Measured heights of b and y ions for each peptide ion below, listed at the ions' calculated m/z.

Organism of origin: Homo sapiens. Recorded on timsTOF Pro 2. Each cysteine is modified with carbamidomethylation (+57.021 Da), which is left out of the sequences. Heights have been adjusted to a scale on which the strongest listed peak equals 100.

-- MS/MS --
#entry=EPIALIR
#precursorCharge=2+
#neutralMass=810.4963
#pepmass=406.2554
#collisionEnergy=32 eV
m/e | RelativeIntensity | assignment
227.103 | 22 | b2
288.203 | 52 | y2
340.187 | 18 | b3
472.324 | 47 | y4
524.308 | 44 | b5
585.408 | 100 | y5

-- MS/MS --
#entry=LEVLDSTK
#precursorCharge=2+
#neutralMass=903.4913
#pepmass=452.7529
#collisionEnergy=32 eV
m/e | RelativeIntensity | assignment
335.193 | 50 | y3
342.202 | 47 | b3
450.219 | 45 | y4
455.286 | 40 | b4
563.304 | 74 | y5
662.372 | 17 | y6
791.415 | 100 | y7

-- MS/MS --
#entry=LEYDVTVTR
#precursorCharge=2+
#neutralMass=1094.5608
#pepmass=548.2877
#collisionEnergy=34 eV
m/e | RelativeIntensity | assignment
375.235 | 100 | y3
476.283 | 45 | y4
575.351 | 51 | y5
690.378 | 21 | y6
853.441 | 83 | y7
982.484 | 51 | y8

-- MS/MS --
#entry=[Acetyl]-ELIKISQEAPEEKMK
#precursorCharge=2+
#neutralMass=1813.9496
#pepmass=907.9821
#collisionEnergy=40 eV
m/e | RelativeIntensity | assignment
526.324 | 100 | b4
639.408 | 72 | b5
726.440 | 35 | b6
761.386 | 43 | y6
961.466 | 17 | y8
1089.525 | 37 | y9
1176.557 | 35 | y10
1289.641 | 45 | y11

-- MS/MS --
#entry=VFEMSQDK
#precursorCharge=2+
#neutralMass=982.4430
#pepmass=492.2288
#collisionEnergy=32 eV
m/e | RelativeIntensity | assignment
376.187 | 33 | b3
390.198 | 46 | y3
477.230 | 54 | y4
608.271 | 100 | y5
737.313 | 51 | y6
884.382 | 54 | y7

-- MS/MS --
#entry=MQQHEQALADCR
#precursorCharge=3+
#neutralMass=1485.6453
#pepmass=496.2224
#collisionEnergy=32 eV
m/e | RelativeIntensity | assignment
335.150 | 29 | y2
388.165 | 100 | b3
521.214 | 99 | y4
525.224 | 43 | b4
550.251 | 84 | y9(2+)
634.298 | 42 | y5
678.310 | 53 | y11(2+)
705.335 | 58 | y6
833.393 | 66 | y7
1099.495 | 44 | y9

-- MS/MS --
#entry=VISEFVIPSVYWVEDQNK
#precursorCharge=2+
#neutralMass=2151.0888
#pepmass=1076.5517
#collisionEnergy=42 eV
m/e | RelativeIntensity | assignment
300.192 | 16 | b3
429.234 | 30 | b4
576.303 | 51 | b5
633.284 | 22 | y5
675.371 | 100 | b6
788.455 | 76 | b7
885.508 | 34 | b8
918.432 | 48 | y7
1081.495 | 11 | y8
1180.563 | 26 | y9
1364.648 | 21 | y11
1477.732 | 13 | y12

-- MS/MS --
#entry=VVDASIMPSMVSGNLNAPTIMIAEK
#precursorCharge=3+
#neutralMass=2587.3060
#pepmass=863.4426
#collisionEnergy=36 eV
m/e | RelativeIntensity | assignment
385.208 | 87 | b4
472.240 | 49 | b5
585.324 | 34 | b6
591.317 | 49 | y5
716.365 | 100 | b7
900.450 | 52 | b9
902.502 | 29 | y8
936.982 | 35 | y18(2+)
973.539 | 47 | y9
1002.502 | 40 | y19(2+)
1031.490 | 53 | b10
1087.582 | 50 | y10
1200.666 | 47 | y11
1371.730 | 10 | y13

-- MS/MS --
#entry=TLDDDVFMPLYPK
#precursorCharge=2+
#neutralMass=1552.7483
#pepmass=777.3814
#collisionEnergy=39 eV
m/e | RelativeIntensity | assignment
244.166 | 100 | y2
330.166 | 43 | b3
407.229 | 52 | y3
560.220 | 30 | b5
617.366 | 100 | y5
659.288 | 52 | b6
748.406 | 68 | y6
895.475 | 8 | y7
937.397 | 48 | b8
994.543 | 22 | y8
1109.570 | 38 | y9
1224.597 | 38 | y10
1339.624 | 52 | y11

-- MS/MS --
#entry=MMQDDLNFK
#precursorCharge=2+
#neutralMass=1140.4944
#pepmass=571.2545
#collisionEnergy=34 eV
m/e | RelativeIntensity | assignment
294.181 | 100 | y2
521.308 | 22 | y4
621.201 | 69 | b5
636.335 | 72 | y5
734.285 | 68 | b6
751.362 | 41 | y6
879.421 | 32 | y7
1010.461 | 8 | y8

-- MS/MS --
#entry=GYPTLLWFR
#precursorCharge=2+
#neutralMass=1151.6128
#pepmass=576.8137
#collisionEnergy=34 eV
m/e | RelativeIntensity | assignment
322.187 | 39 | y2
419.193 | 6 | b4
508.267 | 21 | y3
621.351 | 72 | y4
645.361 | 10 | b6
734.435 | 100 | y5
831.440 | 17 | b7
835.482 | 77 | y6
932.535 | 52 | y7

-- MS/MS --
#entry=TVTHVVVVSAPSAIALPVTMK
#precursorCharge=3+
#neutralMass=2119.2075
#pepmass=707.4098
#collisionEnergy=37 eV
m/e | RelativeIntensity | assignment
379.201 | 100 | y3
439.230 | 63 | b4
538.298 | 76 | b5
564.328 | 85 | y11(2+)
575.322 | 36 | y5
637.367 | 39 | b6
681.393 | 60 | b14(2+)
736.435 | 62 | b7
759.443 | 23 | y7
835.504 | 82 | b8
872.527 | 47 | y8
922.536 | 44 | b9
943.565 | 62 | y9
1030.597 | 43 | y10
1127.649 | 35 | y11
1248.695 | 27 | b13

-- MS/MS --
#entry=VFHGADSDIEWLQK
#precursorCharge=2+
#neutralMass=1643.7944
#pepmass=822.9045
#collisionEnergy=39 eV
m/e | RelativeIntensity | assignment
275.171 | 41 | y2
384.203 | 55 | b3
388.255 | 57 | y3
441.224 | 75 | b4
512.262 | 60 | b5
574.335 | 100 | y4
627.289 | 64 | b6
714.321 | 42 | b7
816.461 | 57 | y6
829.348 | 66 | b8
942.432 | 66 | b9
1071.474 | 78 | b10
1133.547 | 39 | y9
1257.553 | 51 | b11
1261.606 | 72 | y11
1398.665 | 42 | y12

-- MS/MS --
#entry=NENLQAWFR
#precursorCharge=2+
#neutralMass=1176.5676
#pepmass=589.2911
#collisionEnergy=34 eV
m/e | RelativeIntensity | assignment
244.093 | 48 | b2
358.136 | 100 | b3
508.267 | 61 | y3
579.304 | 69 | y4
670.315 | 58 | b6
707.362 | 41 | y5
820.446 | 54 | y6
934.489 | 93 | y7